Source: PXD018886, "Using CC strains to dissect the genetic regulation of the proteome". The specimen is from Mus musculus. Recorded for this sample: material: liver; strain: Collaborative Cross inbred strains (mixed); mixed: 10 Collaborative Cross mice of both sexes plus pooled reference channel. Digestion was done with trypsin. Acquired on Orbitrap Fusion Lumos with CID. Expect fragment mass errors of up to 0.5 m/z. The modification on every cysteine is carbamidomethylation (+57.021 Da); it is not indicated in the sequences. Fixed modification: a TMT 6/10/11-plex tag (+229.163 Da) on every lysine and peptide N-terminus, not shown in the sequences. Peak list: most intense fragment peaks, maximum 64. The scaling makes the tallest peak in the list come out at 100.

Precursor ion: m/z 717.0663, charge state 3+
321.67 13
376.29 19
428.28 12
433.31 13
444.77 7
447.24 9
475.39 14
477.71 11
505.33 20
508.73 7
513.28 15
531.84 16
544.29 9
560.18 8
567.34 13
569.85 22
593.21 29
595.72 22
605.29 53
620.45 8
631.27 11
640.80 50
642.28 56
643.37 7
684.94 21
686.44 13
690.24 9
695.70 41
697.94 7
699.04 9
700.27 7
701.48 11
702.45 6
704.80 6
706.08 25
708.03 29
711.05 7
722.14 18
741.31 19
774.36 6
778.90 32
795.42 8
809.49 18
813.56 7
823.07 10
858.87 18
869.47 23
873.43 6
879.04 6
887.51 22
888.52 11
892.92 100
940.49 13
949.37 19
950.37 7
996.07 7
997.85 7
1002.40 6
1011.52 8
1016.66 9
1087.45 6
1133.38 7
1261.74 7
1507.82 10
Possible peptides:
* YLNSGAGGLAGAFVHEK (0.98)
Precursor mass error: +1.7 ppm
Explained intensity: 40%
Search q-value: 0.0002
Neutral mass: 2148.177 Da
Peak assignments: {"321.67": "y3(2+)", "376.29": "y1", "444.77": "y5(2+)", "475.39": "b8(2+)", "505.33": "y2", "508.73": "y7(2+)", "531.84": "b9(2+)", "544.29": "y8(2+)", "567.34": "b10(2+)", "595.72": "b11(2+)", "631.27": "b12(2+)", "642.28": "y3", "643.37": "y3 13C", "690.24": "b4-NH3", "695.70": "b13-H2O(2+)", "704.80": "b13(2+)", "711.05": "prec-H2O(3+)", "722.14": "y13(2+)", "741.31": "y4", "813.56": "y15-H2O(2+)", "823.07": "b15(2+)", "887.51": "b16(2+)", "949.37": "b8", "950.37": "b8 13C", "1016.66": "y7", "1087.45": "y8", "1133.38": "b10", "1261.74": "b12", "1507.82": "b14"}